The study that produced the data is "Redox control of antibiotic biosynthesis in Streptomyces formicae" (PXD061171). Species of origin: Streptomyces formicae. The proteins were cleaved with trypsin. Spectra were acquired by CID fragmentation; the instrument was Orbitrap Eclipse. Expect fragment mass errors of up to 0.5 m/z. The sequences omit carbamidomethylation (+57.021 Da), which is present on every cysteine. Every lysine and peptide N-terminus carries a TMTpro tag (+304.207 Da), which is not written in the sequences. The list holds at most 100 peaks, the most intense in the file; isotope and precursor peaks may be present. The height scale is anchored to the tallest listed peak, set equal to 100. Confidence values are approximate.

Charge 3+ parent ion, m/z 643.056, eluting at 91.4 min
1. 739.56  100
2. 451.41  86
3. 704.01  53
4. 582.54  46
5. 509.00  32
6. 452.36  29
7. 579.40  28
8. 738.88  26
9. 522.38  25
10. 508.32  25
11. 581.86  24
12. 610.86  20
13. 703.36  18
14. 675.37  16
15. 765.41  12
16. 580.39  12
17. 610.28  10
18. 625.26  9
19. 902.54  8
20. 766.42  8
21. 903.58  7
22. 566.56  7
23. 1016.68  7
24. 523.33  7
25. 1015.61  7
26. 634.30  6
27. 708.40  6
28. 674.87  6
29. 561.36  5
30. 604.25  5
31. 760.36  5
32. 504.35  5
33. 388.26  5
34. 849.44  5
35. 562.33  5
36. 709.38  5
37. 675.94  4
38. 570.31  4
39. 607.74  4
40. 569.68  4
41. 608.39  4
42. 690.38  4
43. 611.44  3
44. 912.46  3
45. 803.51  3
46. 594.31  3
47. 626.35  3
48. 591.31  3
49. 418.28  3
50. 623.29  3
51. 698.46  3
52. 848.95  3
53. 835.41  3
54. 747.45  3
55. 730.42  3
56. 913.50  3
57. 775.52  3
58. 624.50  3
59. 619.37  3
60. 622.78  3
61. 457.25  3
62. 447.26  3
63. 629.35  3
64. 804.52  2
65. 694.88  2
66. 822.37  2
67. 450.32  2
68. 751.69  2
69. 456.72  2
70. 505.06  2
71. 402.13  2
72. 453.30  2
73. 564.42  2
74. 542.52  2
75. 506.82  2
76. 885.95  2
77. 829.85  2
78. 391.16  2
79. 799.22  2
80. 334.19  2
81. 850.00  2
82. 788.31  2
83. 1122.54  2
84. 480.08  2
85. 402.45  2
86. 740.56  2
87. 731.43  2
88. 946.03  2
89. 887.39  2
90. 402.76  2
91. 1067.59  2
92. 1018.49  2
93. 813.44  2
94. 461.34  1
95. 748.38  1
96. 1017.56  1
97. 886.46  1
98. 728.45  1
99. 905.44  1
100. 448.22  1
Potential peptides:
#1 QSAVLVLFGEGAK (high, 99%)
Modified residues: only the fixed ones; Formula: C76[13C]14H149N17[15N]4O24; Calculated mass: 1926.1435 Da; Matched intensity: 44%; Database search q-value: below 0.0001; Source protein: Putative nudix hydrolase YeaB (KY5_4341, A0A291QCC5); Protein positions: 72-84; Species: Streptomyces formicae; Neutral mass: 1926.146 Da; Residues the ladder does not order: Q1-A3
Peak annotations: 451.41 = y1+, 522.38 = y2+, 579.40 = y3+, 708.40 = y4+, 765.41 = y5+, 912.46 = y6+, 456.72 = y6++, 619.37 = y9++, 591.31 = b3+, 803.51 = b5+, 902.54 = b6+, 1015.61 = b7+, 508.32 = b7++, 581.86 = b8++, 675.37 = b10++, 703.36 = b11++, 738.88 = b12++, 561.36 = y3-H2O+, 747.45 = y5-H2O+, 610.28 = b9++ or y9-H2O++, 452.36 = y1+ M+1, 523.33 = y2+ M+1, 580.39 = y3+ M+1, 748.38 = y5-H2O+ M+1, 766.42 = y5+ M+1